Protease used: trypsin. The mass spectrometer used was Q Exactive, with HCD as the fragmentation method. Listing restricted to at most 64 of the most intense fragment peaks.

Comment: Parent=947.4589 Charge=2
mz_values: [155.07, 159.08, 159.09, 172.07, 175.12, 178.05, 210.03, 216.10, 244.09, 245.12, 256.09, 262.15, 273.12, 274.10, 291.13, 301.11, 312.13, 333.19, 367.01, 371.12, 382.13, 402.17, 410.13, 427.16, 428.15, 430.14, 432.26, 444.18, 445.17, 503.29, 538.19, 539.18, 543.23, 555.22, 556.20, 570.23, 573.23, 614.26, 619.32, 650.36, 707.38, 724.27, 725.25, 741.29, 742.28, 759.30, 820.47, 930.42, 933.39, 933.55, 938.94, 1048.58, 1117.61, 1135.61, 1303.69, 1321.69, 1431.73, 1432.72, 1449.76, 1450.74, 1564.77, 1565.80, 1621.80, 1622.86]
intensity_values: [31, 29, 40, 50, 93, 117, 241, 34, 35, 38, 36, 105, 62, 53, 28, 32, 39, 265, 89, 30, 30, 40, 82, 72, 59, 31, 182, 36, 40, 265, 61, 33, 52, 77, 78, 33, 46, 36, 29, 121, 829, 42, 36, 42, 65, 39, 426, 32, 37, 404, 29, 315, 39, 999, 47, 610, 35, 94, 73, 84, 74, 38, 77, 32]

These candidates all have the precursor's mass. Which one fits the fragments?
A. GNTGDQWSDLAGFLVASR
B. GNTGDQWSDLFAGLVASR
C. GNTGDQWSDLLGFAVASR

It's C: GNTGDQWSDLLGFAVASR. Tally of matched b and y ions: 17 for A, 17 for B and 20 for C.

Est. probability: 0.99
Assignments:
- y11, 1135.61
- y7, 707.38
- y12, 1321.69
- y8, 820.47
- y9, 933.55
- y10, 1048.58
- y3, 333.19
- y5, 503.29
- y4, 432.26
- y6, 650.36
- y2, 262.15
- y13-NH3, 1432.72
- y1, 175.12
- b6-NH3, 556.20
- b6-H2O, 555.22
- y15, 1621.80
- y14, 1564.77
- y13, 1449.76
- b5-H2O, 427.16
- b7-NH3, 742.28
- b3, 273.12
- b5-NH3, 428.15
- TGD internal, 274.10
- b2, 172.07
- y12-H2O, 1303.69
- b6, 573.23
- b7-H2O, 741.29
- Imm-W, 159.09
- b5, 445.17
- TGDQ internal, 402.17
- b7, 759.30
- b4-H2O, 312.13
- a3, 245.12
- b3-NH3, 256.09
- y13-H2O, 1431.73
- DQ internal, 244.09
- NT internal, 216.10
- TG internal, 159.08
- prec-NH3²⁺, 938.94